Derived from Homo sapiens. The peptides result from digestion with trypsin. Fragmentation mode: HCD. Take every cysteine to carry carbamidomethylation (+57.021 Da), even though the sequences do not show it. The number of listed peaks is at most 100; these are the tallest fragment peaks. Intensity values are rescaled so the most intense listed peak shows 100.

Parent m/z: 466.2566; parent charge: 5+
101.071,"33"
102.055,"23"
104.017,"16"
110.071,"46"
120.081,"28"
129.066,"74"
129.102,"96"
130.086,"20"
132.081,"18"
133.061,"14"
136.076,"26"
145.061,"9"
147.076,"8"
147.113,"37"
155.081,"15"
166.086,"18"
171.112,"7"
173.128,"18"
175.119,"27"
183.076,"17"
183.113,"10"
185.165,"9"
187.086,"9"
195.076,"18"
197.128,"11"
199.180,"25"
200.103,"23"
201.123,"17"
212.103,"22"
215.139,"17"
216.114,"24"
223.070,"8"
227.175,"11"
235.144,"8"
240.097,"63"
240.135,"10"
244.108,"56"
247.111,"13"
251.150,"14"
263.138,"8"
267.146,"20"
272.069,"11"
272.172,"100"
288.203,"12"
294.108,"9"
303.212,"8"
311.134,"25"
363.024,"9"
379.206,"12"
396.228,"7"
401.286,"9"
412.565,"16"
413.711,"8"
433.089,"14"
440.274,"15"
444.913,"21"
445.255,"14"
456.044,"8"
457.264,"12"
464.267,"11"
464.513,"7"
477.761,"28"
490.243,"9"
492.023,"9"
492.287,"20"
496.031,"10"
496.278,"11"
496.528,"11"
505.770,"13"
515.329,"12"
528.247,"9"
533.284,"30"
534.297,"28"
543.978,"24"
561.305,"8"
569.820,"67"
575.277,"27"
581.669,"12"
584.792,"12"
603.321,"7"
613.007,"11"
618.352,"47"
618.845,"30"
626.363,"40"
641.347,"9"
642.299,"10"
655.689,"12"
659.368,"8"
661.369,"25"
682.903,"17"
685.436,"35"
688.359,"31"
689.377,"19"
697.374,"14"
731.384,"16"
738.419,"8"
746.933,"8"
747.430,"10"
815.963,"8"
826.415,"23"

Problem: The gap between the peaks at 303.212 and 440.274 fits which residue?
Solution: Between the peaks lies a gap of 137.062, matching histidine (H), for which the residue mass is 137.059.

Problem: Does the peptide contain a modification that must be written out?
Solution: No modification to report.

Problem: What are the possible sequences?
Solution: EQAQQLHQLLALKEQEHRK, almost certain, 99%

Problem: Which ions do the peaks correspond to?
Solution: 129.10 [y1-H2O] | 569.82 [y9^2] | 240.10 [b2-H2O] | 110.07 [imm(H)] | 626.36 [y10^2] | 147.11 [y1] | 101.07 [imm(Q)] | 534.30 [y8^2] | 477.76 [y7^2] | 311.13 [b3-H2O] | 543.98 [y13^3] | 826.42 [y6] | 102.06 [a1] | 130.09 [y1-NH3] | 682.90 [y11^2] | 440.27 [y3] | 697.37 [y5] | 581.67 [y14^3] | 379.21 [internal-QLH] | 747.43 [y12^2 iso1] | 561.31 [y9-NH3^2] | 738.42 [y12-NH3^2] | 303.21 [y2] | 413.71 [y6^2] | 746.93 [y12^2]